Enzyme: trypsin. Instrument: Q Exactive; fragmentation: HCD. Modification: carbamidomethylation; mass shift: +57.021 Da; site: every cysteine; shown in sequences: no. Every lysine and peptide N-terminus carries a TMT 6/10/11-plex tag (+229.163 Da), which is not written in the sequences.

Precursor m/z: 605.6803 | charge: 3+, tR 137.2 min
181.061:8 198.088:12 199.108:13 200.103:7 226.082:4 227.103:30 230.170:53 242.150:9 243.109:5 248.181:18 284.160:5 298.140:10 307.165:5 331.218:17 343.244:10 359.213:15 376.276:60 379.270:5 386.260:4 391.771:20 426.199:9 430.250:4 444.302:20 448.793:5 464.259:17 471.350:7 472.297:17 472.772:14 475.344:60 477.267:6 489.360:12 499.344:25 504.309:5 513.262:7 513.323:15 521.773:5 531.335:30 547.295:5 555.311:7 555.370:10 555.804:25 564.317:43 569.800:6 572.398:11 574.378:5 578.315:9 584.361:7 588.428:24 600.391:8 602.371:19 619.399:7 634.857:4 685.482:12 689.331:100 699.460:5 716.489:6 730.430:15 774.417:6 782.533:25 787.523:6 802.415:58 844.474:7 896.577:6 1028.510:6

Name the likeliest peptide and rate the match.
EASGDLPEAQIVK, 99%

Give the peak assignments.
689.331 → b5
475.344 → y2
376.276 → y1
802.415 → b6
230.170 → tag ion
588.428 → y3
331.218 → a1
359.213 → b1
298.140 → int PEA
426.199 → int PEAQ
716.489 → y4
1028.510 → b8
787.523 → y5
774.417 → a6
699.460 → y4-NH3
430.250 → b2

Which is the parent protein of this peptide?
Nuclear pore complex protein Nup98-Nup96 (NUP98, P52948), residues 1255 to 1267.